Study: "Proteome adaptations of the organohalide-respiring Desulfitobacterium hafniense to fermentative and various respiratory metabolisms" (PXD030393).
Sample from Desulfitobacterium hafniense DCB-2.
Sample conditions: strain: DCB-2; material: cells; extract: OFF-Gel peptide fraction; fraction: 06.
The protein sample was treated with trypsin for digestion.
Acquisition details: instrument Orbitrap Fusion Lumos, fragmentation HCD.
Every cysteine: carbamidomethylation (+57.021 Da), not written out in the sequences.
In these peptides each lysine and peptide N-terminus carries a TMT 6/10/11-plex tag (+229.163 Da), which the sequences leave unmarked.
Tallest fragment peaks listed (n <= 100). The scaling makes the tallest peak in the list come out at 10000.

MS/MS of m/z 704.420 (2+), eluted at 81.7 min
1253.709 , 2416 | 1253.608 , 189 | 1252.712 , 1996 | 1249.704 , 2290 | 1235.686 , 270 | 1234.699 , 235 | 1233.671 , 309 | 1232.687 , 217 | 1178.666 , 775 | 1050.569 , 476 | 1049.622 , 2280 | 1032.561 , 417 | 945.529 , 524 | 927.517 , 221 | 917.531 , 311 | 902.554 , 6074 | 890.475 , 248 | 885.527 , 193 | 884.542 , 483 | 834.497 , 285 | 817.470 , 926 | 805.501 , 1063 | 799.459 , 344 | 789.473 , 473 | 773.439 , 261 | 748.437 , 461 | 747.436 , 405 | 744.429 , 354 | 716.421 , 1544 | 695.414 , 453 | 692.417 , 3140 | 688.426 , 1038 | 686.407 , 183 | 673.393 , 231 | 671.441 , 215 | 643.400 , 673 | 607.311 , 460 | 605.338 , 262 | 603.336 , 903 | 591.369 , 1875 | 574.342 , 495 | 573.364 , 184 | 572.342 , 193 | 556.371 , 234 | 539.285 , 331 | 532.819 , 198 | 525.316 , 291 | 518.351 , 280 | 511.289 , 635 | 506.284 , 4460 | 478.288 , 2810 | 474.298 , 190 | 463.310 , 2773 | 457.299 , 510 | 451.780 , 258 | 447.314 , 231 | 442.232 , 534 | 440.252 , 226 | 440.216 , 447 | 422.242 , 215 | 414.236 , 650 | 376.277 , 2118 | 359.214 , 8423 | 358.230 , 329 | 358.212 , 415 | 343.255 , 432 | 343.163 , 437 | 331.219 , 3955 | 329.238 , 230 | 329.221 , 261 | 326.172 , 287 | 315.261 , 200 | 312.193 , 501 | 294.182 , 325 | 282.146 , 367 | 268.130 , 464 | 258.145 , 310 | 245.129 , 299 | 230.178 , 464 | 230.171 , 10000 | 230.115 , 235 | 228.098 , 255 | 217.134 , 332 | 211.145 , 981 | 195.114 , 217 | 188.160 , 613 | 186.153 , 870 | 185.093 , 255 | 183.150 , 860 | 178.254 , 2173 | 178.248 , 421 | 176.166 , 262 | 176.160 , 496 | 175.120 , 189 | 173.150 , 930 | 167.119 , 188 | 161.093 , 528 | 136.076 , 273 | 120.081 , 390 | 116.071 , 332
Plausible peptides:
1. EFPLTQSK, almost certain
PTMs: only the fixed ones; Elemental formula: C59[13C]8H108N12[15N]2O18; Explained intensity: 68%; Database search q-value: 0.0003; Organism: Desulfitobacterium hafniense; Residues whose order the peaks leave open: none
What each peak is: {"Imm-F": 120.081, "int(PL-28)": 183.150, "int(PL)": 211.145, "int(FP-28)": 217.134, "int(TQ)": 230.115, "whole tag": 230.171, "int(FP)": 245.129, "int(PLT-18)": 294.182, "int(PLT)": 312.193, "a1": 331.219, "int(FPL)": 358.212, "b1": 359.214, "y1": 376.277, "int(PLTQ)": 440.252, "y6(2+)": 451.780, "y2": 463.310, "a2": 478.288, "b2": 506.284, "y7(2+)": 525.316, "y3-18": 573.364, "y3-17": 574.342, "y3": 591.369, "b3": 603.336, "a4": 688.426, "y4": 692.417, "prec-18(2+)": 695.414, "b4": 716.421, "a5": 789.473, "b5-18": 799.459, "y5": 805.501, "b5": 817.470, "y6-18": 884.542, "y6-17": 885.527, "y6": 902.554, "a6": 917.531, "b6-18": 927.517, "b6": 945.529, "b7": 1032.561, "y7": 1049.622}